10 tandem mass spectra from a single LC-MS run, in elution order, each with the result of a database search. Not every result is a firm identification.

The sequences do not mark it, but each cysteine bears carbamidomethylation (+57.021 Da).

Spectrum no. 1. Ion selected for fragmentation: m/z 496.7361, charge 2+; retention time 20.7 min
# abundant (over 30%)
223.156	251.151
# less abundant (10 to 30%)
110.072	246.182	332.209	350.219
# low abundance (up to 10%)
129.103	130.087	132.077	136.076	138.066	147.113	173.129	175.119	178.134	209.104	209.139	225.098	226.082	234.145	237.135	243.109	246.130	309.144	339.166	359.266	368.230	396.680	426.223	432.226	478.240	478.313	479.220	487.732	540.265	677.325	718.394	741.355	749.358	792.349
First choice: SLDHNHNR
P(correct): 90%
Modifications: none
Bond coverage: 5 of 7
Measured neutral mass: 991.458 Da
Fragment assignments: 110.072 [immonium H]; 175.119 [y1]; 173.129 [a2]; 339.166 [y5^2+]; 540.265 [y4]; 792.349 [y6]; 487.732 [precursor-18^2+]; 396.680 [y6^2+]; 677.325 [y5]; 426.223 [y3]

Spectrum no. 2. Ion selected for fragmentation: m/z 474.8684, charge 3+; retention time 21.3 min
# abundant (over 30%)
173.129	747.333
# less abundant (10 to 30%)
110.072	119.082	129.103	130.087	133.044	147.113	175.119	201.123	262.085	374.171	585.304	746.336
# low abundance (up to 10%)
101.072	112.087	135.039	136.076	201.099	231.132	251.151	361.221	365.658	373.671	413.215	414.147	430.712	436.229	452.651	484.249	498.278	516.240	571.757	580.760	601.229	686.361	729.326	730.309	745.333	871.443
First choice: TCECGQTSHSVR at M+1
P(correct): 99%
Modifications: only the fixed ones
Bond coverage: 8 of 11
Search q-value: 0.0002
Taxon: Gallus gallus
Measured neutral mass: 1421.583 Da (M+1 peak)
Fragment assignments: 175.119 [y1]; 374.171 [int. GQTS]; 585.304 [y5]; 133.044 [immonium C(cam)]; 110.072 [immonium H]; 262.085 [b2]; 516.240 [y9^2+]; 686.361 [y6]; 571.757 [y10-18^2+]; 871.443 [y8]; 361.221 [y3]; 436.229 [y8^2+]; 112.087 [immonium R-17]; 580.760 [y10^2+]; 498.278 [y4]; 101.072 [immonium Q]

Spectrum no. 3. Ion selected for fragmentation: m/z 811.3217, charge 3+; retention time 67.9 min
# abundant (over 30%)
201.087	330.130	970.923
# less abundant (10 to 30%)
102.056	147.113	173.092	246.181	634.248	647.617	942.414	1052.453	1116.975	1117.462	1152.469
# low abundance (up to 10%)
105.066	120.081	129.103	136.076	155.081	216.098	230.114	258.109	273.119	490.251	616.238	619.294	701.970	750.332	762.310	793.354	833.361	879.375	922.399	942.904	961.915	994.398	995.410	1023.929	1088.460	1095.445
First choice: SQGM(ox)DVQEDSAN(deam)GTDEMEEDVK at M+1
P(correct): 70%
Alternatives: SQGM(ox)DVQEDSANGTDEMEEDVK at M+2 (15%)
Taxon: Gallus gallus
Measured neutral mass: 2430.943 Da (M+1 peak)
Fragment assignments, taking the likeliest candidate: 147.113 [y1]; 1152.469 [y10]; 246.181 [y2]; 102.056 [immonium E]; 634.248 [b6]; 216.098 [b2]; 750.332 [y6]; 995.410 [y8 iso1]; 994.398 [y8]; 129.103 [y1-18]; 762.310 [b7]; 490.251 [y4]; 619.294 [y5]; 616.238 [b6-18]; 879.375 [y7]; 1095.445 [y9]; 273.119 [b3]

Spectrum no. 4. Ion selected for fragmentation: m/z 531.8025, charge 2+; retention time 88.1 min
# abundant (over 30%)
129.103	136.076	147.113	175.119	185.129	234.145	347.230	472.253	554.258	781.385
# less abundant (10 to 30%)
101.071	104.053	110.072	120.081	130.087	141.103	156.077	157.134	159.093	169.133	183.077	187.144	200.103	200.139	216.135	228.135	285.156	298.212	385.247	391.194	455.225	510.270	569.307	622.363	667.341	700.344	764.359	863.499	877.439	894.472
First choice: AQVAQAFLSK
P(correct): 80%
Measured neutral mass: 1061.590 Da
Fragment assignments: 234.145 [y2]; 347.230 [y3]; 129.103 [y1-18]; 147.113 [y1]; 200.103 [b2]; 863.499 [y8]; 120.081 [immonium F]; 216.135 [y2-18]; 101.071 [immonium Q]; 130.087 [y1-17]; 183.077 [b2-17]; 569.307 [b6]

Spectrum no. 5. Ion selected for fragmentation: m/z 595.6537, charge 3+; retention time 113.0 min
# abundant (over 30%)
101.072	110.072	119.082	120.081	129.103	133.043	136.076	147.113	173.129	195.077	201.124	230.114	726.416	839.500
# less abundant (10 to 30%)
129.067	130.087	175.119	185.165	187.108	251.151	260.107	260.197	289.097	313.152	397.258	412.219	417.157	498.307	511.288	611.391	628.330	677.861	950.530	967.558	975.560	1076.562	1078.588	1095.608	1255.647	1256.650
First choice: TQTVVCQQLDLTHLK at M+1
P(correct): 99%
Modifications: only the fixed ones
Bond coverage: 12 of 14
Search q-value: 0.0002
Measured neutral mass: 1783.939 Da (M+1 peak)
Fragment assignments: 726.416 [y6]; 839.500 [y7]; 230.114 [b2]; 201.124 [int. TV]; 173.129 [int. TV-28]; 110.072 [immonium H]; 101.072 [immonium Q]; 133.043 [immonium C(cam)]; 129.103 [y1-18]; 147.113 [y1]; 967.558 [y8]; 611.391 [y5]; 498.307 [y4]; 289.097 [int. CQ]; 412.219 [b4-18]; 130.087 [y1-17]; 950.530 [y8-17]; 397.258 [y3]; 511.288 [b5-18]; 313.152 [b3-18]; 1095.608 [y9]; 628.330 [y10^2+]; 260.107 [int. VC]; 1256.650 [y10 iso1]; 251.151 [int. HL]; 260.197 [y2]; 677.861 [y11^2+]; 417.157 [int. CQQ]; 1078.588 [y9-17]; 1255.647 [y10]

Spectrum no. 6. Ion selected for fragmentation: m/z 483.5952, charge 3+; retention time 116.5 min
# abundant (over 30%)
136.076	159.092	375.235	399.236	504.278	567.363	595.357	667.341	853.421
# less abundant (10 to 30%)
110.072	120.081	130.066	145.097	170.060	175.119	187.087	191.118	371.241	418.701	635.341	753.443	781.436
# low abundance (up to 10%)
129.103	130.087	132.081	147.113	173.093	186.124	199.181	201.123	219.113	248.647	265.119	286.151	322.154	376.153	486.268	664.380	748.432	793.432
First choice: REIPVWYESLR at M+1
P(correct): 99%
Modifications: none
Bond coverage: 8 of 10
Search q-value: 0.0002
Taxon: Gallus gallus
Measured neutral mass: 1447.764 Da (M+1 peak)
Fragment assignments: 159.092 [immonium W]; 595.357 [b5]; 399.236 [b3]; 667.341 [y5]; 136.076 [immonium Y]; 567.363 [a5]; 504.278 [y4]; 853.421 [y6]; 375.235 [y3]; 781.436 [b6]; 175.119 [y1]; 753.443 [a6]; 191.118 [b3-18^2+]; 418.701 [y6-17^2+]; 371.241 [a3]; 286.151 [b2]; 486.268 [y4-18]; 248.647 [b4^2+]; 201.123 [int. SL]

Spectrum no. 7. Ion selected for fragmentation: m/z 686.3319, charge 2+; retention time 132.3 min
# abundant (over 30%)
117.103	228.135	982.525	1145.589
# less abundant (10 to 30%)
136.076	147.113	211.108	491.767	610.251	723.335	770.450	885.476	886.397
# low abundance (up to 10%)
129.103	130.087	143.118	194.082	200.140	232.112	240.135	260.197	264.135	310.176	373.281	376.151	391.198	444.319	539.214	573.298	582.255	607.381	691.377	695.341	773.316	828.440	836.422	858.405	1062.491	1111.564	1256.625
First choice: GIDEEHGPQVYK
P(correct): 75%
Measured neutral mass: 1370.649 Da
Fragment assignments: 136.076 [immonium Y]; 147.113 [y1]; 129.103 [y1-18]; 143.118 [a2]; 310.176 [y2]; 691.377 [y6]; 130.087 [y1-17]; 1062.491 [b10]; 828.440 [y7]

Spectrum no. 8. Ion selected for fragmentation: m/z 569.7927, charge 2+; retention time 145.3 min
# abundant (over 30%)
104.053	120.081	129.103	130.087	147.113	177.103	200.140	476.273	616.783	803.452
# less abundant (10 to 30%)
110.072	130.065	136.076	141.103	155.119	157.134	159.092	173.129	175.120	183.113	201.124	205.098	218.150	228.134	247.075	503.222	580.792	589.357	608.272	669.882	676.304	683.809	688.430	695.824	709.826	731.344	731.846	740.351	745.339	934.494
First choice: GFMDVISIEK
P(correct): 99%
Modifications: none
Bond coverage: 6 of 9
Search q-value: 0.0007
Measured neutral mass: 1137.571 Da
Peptide ends: one end was not made by the enzyme
Fragment assignments: 120.081 [immonium F]; 177.103 [a2]; 147.113 [y1]; 129.103 [y1-18]; 130.087 [y1-17]; 803.452 [y7]; 104.053 [immonium M]; 476.273 [y4]; 934.494 [y8]; 205.098 [b2]; 589.357 [y5]; 688.430 [y6]; 183.113 [int. IS-18]; 201.124 [int. IS]; 173.129 [int. IS-28]; 247.075 [int. MD]

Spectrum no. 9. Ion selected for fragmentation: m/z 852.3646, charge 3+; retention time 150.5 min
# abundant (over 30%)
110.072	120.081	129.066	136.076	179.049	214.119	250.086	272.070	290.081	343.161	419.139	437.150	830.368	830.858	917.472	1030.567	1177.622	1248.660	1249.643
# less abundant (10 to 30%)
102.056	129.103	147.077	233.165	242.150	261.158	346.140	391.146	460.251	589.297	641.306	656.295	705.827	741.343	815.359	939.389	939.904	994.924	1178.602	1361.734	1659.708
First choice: ECFLQSMPASDHEFLNHYVAC
P(correct): 90%
Modifications: only the fixed ones
Bond coverage: 5 of 20
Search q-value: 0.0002
Taxon: Gallus gallus
Measured neutral mass: 2554.072 Da
Peptide ends: one end was not made by the enzyme
Fragment assignments: 120.081 [immonium F]; 419.139 [b3-18]; 290.081 [b2]; 830.368 [y14^2+]; 272.070 [b2-18]; 136.076 [immonium Y]; 110.072 [immonium H]; 437.150 [b3]; 179.049 [y1]; 250.086 [y2]; 994.924 [y17-17^2+]; 261.158 [int. FL]; 102.056 [a1]; 233.165 [int. FL-28]; 242.150 [int. LQ]

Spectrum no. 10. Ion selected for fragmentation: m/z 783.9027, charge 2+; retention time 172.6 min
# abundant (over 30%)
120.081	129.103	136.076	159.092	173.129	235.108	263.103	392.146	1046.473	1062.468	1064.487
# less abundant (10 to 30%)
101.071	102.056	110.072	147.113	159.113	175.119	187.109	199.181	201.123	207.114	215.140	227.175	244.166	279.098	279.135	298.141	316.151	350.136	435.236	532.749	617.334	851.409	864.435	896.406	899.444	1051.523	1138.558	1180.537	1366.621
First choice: N(deam)SLLSTVETWPYR
P(correct): 40%
Alternatives: NSLLSTVETWPYR at M+1 (30%)
Measured neutral mass: 1565.791 Da
Fragment assignments, taking the likeliest candidate: 136.076 [immonium Y]; 159.092 [immonium W]; 175.119 [y1]; 1138.558 [y9]; 298.141 [b3-18]; 851.409 [y6]; 102.056 [immonium E]; 316.151 [b3]; 435.236 [y3]; 1051.523 [y8]

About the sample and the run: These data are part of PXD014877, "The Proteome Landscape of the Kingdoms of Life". Protein cleavage by trypsin. Run on Q Exactive, fragmented with HCD.